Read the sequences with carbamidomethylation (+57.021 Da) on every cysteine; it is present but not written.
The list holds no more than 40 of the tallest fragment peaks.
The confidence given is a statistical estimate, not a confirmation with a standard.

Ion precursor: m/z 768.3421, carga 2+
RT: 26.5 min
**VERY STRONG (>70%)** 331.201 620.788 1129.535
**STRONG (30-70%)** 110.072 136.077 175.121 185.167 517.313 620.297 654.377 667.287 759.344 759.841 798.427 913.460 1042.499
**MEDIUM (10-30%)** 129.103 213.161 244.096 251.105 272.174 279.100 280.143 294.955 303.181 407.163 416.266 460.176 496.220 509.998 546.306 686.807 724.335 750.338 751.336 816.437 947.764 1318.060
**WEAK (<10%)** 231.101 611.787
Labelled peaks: 175.121 is y1 +R, 303.181 is y2 +Q, 416.266 is y3 +L, 517.313 is y4 +T, 654.377 is y5 +H, 798.427 is y7 +GS, 913.460 is y8 +D, 1042.499 is y9 +E, 1129.535 is y10 +S, 686.807 is y12++ +N[+0.9840]Q, 279.100 is b2 +YN[+0.9840], 407.163 is b3 +Q, 620.297 is y11-H2O++, 620.788 is y11-NH3++, 251.105 is a2, 759.344 is precursor-H2O++, 759.841 is precursor-NH3++, 244.096 is internal N[+0.9840]Q, 460.176 is internal N[+0.9840]QSE, 110.072 is imm H, 136.077 is imm Y
Assignment: YN[+0.9840]QSEDGSHTLQR, very high, 99%
PTMs: deamidation on N2
Molecular formula: C62H94N20O26
Theoretical neutral mass: 1534.6648 Da
Precursor mass error: +3.1 ppm
Explained intensity: 67%
Backbone bonds with an ion: 11 of 12

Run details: The sample was sourced from Homo sapiens. Fragmentation technique: HCD.